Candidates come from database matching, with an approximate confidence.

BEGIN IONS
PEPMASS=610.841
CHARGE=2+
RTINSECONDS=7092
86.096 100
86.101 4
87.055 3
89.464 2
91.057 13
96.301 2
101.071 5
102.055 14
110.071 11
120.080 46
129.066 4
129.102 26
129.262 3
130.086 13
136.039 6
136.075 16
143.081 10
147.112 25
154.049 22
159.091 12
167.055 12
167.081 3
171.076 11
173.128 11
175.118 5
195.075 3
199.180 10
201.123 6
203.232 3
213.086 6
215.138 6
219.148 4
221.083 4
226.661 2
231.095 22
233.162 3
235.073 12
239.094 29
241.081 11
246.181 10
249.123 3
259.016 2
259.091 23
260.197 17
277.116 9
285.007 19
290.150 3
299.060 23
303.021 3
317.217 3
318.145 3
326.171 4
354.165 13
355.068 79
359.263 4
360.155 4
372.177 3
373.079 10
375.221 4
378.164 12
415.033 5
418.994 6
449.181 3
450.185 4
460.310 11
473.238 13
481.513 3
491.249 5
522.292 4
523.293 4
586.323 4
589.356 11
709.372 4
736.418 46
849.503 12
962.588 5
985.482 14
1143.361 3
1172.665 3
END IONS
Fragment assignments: y1 +K (147.112), y2 +V (246.181), y3 +L (359.263), y4 +T (460.310), y5 +E (589.356), y6 +F (736.418), y7 +I (849.503), y8 +L (962.588), b2 +EE (259.091), b3 +L (372.177), y1-H2O (129.102), y1-NH3 (130.086), b2-H2O (241.081), b3-H2O (354.165), a1 (102.055), a2 (231.095), int. TL (215.138), int. FE-CO (249.123), int. FE (277.116), int. FET-H2O (360.155), int. FET (378.164), int. IFET (491.249), imm(L/I) (86.096), imm(F) (120.080)
Suggested sequence: EELIFETLVK, probability 99%
Chemical formula: C57H93N11O18
Calculated monoisotopic mass: 1219.6700 Da
Matched intensity: 48%
Bonds covered: 8 of 9
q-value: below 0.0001
Protein match: BTB domain-containing protein (MEDL_69109, A0A8S3VSS4)
Species: Mytilus edulis
Observed mass: 1219.667 Da

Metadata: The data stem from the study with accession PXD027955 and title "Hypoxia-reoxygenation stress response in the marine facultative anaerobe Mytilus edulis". Sample from Mytilus edulis. The sample: material: digestive gland mitochondria; extract: phosphoprotein enrichment; treatment: normoxic control. Peptides were produced with trypsin as the protease. For these measurements the instrument was Q Exactive.